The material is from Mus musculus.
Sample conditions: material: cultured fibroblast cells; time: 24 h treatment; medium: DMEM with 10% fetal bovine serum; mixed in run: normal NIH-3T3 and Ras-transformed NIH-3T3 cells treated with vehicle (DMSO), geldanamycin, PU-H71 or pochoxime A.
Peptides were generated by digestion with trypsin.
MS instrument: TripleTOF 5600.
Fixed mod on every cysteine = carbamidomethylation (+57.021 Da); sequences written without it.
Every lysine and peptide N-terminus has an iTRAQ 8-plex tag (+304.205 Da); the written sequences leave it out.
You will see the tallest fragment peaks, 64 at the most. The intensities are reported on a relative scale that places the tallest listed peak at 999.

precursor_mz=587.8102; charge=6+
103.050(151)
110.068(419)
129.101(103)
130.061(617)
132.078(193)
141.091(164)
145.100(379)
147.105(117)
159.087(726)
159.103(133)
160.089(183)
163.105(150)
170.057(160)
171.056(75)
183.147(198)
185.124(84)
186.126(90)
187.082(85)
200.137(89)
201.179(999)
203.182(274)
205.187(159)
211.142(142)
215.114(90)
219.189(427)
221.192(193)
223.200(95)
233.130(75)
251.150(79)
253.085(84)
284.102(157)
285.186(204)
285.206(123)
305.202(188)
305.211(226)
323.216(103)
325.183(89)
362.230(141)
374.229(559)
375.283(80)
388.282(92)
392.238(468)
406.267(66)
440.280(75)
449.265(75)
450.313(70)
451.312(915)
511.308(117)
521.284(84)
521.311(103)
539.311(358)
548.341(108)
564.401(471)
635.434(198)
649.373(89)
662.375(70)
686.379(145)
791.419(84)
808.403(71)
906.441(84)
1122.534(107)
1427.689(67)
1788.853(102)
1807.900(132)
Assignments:
451.312: y1 +K
564.401: y2 +I
635.434: y3 +A
392.238: b1 +S
539.311: b2 +F
686.379: b3 +F
1807.900: b10
521.311: b2-H2O
791.419: internal-DDKQ
305.211: cleaved tag
Putative IDs:
1. SFFTDDDKQDHLTWEWNLAIK [fairly high, 90%]
Formula: C141[13C]21H241N38[15N]3O46 | Calculated monoisotopic mass: 3520.8395 Da | Error: -6.2 ppm | Bonds covered: 7 of 20 | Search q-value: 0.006 | Protein: Rho GDP-dissociation inhibitor 2 (Arhgdib, Q61599) | Position in protein: 175-195 | Organism: Mus musculus | Observed mass: 3520.818 Da | Order taken from the database: T4-D10, H11-L18